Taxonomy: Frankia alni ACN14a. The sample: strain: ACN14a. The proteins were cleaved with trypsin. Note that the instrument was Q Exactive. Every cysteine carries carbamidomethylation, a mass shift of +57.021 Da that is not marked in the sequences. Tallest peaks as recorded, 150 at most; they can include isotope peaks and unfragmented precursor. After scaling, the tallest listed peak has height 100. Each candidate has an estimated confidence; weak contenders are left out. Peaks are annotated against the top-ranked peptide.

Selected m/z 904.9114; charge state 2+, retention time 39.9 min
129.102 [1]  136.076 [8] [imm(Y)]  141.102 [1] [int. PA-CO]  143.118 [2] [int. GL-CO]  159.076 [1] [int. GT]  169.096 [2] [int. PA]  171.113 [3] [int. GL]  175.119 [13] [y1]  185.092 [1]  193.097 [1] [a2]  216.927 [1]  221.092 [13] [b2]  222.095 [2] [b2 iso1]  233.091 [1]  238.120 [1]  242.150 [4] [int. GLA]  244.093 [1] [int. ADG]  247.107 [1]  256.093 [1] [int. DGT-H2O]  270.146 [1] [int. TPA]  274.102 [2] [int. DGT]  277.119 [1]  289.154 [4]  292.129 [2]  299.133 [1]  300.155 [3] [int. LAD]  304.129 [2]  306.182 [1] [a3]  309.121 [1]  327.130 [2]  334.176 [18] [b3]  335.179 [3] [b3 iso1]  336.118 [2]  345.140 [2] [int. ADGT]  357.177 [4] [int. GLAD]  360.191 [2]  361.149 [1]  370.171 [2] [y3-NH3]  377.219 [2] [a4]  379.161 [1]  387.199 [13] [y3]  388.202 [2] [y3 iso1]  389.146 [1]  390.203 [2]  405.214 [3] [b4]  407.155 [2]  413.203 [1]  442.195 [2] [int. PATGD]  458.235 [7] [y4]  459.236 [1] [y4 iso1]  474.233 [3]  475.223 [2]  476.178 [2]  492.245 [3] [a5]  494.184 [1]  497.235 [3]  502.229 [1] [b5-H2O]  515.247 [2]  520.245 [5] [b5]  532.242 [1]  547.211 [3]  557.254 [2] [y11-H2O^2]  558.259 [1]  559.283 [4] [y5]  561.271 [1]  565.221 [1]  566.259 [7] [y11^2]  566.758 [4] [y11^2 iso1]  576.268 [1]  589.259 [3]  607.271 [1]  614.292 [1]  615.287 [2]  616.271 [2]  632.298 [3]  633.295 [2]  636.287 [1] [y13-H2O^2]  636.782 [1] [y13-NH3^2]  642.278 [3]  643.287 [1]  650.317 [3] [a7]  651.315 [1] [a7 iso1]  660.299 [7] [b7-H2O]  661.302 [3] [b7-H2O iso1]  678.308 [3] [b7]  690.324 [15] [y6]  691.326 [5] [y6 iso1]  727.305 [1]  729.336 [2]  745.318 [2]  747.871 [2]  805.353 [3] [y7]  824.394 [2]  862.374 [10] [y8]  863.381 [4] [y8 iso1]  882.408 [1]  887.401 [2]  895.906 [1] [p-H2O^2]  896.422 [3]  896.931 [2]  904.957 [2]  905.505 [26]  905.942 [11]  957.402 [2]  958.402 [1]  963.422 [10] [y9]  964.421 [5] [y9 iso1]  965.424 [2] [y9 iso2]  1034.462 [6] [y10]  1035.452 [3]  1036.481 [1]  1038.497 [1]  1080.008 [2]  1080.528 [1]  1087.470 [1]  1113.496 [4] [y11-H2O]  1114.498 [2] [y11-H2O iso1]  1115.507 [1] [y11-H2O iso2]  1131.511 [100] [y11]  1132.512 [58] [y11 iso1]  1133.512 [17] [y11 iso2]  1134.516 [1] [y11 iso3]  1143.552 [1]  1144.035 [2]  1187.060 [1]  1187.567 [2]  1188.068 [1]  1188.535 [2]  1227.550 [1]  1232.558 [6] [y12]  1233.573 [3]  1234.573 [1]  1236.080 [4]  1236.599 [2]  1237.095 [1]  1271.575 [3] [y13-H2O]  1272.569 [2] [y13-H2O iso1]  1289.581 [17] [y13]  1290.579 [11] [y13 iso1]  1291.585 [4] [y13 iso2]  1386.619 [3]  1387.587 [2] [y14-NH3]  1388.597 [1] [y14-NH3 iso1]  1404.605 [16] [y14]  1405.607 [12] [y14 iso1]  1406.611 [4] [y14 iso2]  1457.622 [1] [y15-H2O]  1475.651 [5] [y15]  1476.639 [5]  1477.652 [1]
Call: YGLADGTPATGDMTAPDR - near certain
Mods: none | Cleavages seen: 15 of 17 | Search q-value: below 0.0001 | Source protein: Secreted protein (Partial) (FRAAL3695, Q0RJH4) | Residues: 191-208 | Taxon: Frankia alni